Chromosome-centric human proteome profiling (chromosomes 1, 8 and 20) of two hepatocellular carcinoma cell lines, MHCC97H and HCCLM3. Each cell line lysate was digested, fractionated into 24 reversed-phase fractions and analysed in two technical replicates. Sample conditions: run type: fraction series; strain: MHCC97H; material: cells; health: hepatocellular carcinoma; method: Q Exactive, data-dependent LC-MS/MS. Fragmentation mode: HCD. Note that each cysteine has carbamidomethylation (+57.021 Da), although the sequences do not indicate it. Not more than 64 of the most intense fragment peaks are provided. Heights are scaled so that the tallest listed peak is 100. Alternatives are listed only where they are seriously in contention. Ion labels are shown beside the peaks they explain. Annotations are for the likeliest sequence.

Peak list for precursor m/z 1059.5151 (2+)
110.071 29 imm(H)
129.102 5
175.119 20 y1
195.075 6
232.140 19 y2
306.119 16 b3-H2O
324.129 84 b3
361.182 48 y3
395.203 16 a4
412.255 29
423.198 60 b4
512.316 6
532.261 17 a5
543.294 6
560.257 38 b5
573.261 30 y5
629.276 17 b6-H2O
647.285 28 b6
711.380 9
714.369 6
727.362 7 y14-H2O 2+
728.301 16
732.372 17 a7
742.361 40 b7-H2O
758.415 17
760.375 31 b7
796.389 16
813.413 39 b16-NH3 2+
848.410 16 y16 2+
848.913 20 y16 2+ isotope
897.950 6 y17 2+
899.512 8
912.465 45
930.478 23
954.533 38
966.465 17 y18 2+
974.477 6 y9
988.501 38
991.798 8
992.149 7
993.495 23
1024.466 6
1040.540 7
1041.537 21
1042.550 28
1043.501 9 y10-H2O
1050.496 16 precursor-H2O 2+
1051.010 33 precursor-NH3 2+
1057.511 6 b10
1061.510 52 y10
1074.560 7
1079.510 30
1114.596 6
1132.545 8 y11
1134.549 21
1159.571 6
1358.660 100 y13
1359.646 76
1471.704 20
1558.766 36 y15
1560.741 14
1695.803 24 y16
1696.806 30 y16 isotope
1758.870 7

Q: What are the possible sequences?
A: GEHVHSLPEASVSSKPDEGR, probability 99%

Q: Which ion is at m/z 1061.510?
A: That peak, m/z 1061.510, is y10: the last 10 residues (SVSSKPDEGR), charge 1+.

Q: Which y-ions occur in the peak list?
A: y1, y2, y3, y5, y9, y10, y11, y13, y15, y16, y17 and y18.

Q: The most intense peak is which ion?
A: That peak, m/z 1358.660, is y13: the last 13 residues (PEASVSSKPDEGR), charge 1+.

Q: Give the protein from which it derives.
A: OTU domain-containing protein 4 (OTUD4, Q01804), residues 917 to 936.